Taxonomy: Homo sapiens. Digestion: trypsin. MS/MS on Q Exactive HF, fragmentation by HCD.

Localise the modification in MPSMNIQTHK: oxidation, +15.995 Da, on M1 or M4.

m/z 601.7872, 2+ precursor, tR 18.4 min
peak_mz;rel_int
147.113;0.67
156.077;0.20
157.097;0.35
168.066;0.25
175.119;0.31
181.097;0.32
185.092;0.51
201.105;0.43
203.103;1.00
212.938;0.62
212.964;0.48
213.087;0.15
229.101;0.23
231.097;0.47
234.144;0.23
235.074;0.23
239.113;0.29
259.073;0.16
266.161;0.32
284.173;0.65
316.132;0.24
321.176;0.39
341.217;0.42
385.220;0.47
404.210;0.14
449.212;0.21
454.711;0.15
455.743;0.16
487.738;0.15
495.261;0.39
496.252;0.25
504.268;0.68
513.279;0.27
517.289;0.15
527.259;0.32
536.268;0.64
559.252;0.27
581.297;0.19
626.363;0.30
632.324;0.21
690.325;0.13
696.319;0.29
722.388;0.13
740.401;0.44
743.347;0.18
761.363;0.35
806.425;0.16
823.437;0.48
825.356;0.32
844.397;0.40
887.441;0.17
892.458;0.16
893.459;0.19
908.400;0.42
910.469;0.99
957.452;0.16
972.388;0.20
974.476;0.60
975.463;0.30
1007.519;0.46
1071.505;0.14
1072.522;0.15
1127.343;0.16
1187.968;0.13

Localization to M4 is in line with b3 at 316.132, y9^2+ at 536.268 and y8 at 974.476; localization to M1 is not. M4 is the modified position, so the peptide reads MPSM[+15.9949]NIQTHK.

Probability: 99%
Identified fragments: y1 (147.113) | a2 (201.105) | b2 (229.101) | y2-H2O (266.161) | y2 (284.173) | b3 (316.132) | y3 (385.220) | y8-CH4SO^2+ (455.743) | y8^2+ (487.738) | y4-H2O (495.261) | y4-NH3 (496.252) | y9-CH4SO^2+ (504.268) | y4 (513.279) | y9-H2O^2+ (527.259) | y9^2+ (536.268) | int. PSM[+15.9949]NI (559.252) | y5 (626.363) | y6-H2O (722.388) | y6 (740.401) | y7-CH4SO (823.437) | y7 (887.441) | y8-CH4SO (910.469) | y8-NH3 (957.452) | y8 (974.476)